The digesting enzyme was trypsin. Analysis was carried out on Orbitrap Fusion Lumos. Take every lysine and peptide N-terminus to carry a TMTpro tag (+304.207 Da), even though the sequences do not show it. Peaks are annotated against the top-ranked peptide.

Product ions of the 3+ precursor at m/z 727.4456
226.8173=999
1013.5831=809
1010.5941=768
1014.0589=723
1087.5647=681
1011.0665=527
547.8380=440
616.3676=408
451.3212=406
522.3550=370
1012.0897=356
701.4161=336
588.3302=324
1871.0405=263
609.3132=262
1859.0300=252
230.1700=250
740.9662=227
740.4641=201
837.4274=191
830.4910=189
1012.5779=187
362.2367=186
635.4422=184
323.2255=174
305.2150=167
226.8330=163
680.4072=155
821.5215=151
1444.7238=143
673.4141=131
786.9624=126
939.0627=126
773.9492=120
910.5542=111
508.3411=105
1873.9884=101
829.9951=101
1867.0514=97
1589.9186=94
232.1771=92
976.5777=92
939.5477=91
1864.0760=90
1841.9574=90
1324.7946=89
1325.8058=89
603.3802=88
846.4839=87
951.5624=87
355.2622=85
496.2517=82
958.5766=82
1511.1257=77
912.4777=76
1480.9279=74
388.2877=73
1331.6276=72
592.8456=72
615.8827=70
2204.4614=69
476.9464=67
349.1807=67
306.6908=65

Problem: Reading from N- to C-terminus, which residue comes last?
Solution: Lysine (K).

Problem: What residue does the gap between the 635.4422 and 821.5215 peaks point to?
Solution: The gap equals 186.0793 and corresponds to tryptophan (W), which has a residue mass of 186.0793.

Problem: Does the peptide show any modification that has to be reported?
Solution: The answer is no.

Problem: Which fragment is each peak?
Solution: y(1) +K = 451.3212 | y(2) +A = 522.3550 | y(3) +L = 635.4422 | y(4) +W = 821.5215 | y(7) 2+ +PKE = 740.4641 | b(1) +G = 362.2367 | b(3) +PE = 588.3302 | b(4) +L = 701.4161 | b(6) 2+ +PK = 615.8827 | b(7) 2+ +E = 680.4072 | b(9) 2+ +WL = 829.9951 | cleaved tag = 305.2150 | y(7) 2+ M+1 = 740.9662 | b(9) 2+ M+1 = 830.4910

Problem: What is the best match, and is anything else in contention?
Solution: GPELPKEWLAK (confidence 99%)
Likely interfering peptide: KLEDHIVEFWTR, charge 3, m/z 727.75; its peaks: y(4) = 609.3132 | y(6) = 837.4274 | y(8) = 1087.5647 | y(11) = 1444.7238